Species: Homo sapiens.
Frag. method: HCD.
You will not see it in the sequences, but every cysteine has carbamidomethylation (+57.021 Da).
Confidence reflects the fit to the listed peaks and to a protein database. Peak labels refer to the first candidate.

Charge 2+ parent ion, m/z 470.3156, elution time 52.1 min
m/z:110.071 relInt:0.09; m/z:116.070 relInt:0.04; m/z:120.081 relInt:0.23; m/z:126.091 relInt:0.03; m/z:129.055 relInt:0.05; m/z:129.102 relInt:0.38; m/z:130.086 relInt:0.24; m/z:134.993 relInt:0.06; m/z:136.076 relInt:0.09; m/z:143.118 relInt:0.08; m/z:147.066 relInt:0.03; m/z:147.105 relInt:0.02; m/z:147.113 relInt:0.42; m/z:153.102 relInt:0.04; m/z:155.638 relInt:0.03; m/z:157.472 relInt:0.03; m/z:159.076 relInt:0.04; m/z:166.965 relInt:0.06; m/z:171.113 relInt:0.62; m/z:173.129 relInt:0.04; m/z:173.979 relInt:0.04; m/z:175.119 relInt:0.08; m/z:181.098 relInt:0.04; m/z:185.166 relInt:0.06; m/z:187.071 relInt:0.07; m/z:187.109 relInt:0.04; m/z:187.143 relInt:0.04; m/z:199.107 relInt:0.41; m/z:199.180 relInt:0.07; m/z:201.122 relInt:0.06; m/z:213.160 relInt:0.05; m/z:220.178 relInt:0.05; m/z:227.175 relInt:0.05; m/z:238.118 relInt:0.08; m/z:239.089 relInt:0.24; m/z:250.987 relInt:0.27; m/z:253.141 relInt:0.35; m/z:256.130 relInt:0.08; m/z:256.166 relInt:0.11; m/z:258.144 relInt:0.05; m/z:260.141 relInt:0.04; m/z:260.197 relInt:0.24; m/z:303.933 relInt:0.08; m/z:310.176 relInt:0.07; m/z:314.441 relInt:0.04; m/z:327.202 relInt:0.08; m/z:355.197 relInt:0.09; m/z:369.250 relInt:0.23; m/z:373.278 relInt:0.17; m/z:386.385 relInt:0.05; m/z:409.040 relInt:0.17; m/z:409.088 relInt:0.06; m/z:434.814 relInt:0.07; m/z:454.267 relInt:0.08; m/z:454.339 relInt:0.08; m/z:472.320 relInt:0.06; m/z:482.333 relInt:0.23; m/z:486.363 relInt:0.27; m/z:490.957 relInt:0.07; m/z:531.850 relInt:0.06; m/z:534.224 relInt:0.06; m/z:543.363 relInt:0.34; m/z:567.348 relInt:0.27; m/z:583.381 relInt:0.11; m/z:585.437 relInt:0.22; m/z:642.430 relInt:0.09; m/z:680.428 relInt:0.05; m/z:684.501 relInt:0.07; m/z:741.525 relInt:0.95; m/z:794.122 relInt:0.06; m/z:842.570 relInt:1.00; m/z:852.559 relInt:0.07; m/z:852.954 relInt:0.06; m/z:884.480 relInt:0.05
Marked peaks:
842.57 → y8
741.53 → y7
171.11 → a2
147.11 → y1
199.11 → b2
129.10 → y1-H2O
567.35 → b6
486.36 → y4
130.09 → y1-NH3
260.20 → y2
369.25 → int. GVVL
585.44 → y5
373.28 → y3
256.17 → int. GVV
355.20 → b4
327.20 → a4
256.13 → b3
238.12 → b3-H2O
454.27 → b5
199.18 → int. LL-CO
684.50 → y6
185.17 → int. VL-CO
680.43 → b7
213.16 → int. VL
227.18 → int. LL
258.14 → int. TGV
159.08 → int. TG
181.10 → b2-H2O
Sequence: PTGVVLLLK
How sure: 0.99
Chemical formula: C45H82N10O11
Calculated monoisotopic mass: 938.6165 Da
Mass error: +0.2 ppm
Share of listed intensity explained: 61%
Backbone bonds with an ion: 8 of 8
Residues whose order the peaks leave open: none